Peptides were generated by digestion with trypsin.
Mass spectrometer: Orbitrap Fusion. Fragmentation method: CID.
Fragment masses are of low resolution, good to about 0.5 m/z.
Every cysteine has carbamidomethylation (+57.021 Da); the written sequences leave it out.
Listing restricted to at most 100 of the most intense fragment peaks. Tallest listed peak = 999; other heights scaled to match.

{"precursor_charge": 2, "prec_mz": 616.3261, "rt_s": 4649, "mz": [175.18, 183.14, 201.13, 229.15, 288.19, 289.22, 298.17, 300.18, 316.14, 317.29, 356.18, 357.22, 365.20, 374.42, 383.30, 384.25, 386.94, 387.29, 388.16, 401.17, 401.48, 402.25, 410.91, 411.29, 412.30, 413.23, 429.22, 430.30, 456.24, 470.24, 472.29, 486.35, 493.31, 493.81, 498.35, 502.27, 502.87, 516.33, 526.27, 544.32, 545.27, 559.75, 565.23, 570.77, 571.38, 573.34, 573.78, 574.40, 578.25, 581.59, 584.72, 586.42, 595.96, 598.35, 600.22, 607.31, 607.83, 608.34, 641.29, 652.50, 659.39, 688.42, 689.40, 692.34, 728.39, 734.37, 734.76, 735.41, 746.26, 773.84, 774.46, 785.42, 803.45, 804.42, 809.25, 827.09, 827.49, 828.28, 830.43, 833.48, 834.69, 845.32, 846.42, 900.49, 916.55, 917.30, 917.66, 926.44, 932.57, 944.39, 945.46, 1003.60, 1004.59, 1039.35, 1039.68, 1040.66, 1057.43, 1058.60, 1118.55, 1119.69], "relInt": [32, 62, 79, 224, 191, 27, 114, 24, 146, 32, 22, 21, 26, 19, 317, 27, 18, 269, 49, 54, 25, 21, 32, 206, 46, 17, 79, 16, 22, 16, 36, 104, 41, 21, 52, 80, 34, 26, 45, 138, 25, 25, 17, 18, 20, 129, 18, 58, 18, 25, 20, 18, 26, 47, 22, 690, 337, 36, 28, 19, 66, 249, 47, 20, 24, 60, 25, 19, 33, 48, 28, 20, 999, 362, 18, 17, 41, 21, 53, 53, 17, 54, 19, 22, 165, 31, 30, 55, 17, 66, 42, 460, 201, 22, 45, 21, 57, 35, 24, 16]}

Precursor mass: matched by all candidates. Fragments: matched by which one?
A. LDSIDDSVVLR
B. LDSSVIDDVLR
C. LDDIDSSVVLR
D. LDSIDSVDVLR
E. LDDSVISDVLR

Answer: A (LDSIDDSVVLR). Per candidate, the matched b and y ions number 22 for A, 13 for B, 16 for C, 18 for D and 12 for E.

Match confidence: high, 99%
Matched peaks: 175.18 [y1], 387.29 [y3], 486.35 [y4], 573.34 [y5], 688.42 [y6], 803.45 [y7], 916.55 [y8], 1003.60 [y9], 502.27 [y9²⁺], 1118.55 [y10], 229.15 [b2], 316.14 [b3], 429.22 [b4], 544.32 [b5], 659.39 [b6], 746.26 [b7], 845.32 [b8], 944.39 [b9], 298.17 [b3-H2O], 411.29 [b4-H2O], 526.27 [b5-H2O], 641.29 [b6-H2O], 728.39 [b7-H2O], 827.49 [b8-H2O], 926.44 [b9-H2O], 201.13 [a2], 401.17 [a4], 516.33 [a5], 288.19 [y2 or a3], 607.31 [p-H2O²⁺], 388.16 [y3+i], 412.30 [b4-H2O+i], 430.30 [b4+i], 545.27 [b5+i], 689.40 [y6+i], 804.42 [y7+i], 846.42 [b8+i], 945.46 [b9+i], 1004.59 [y9+i], 1119.69 [y10+i]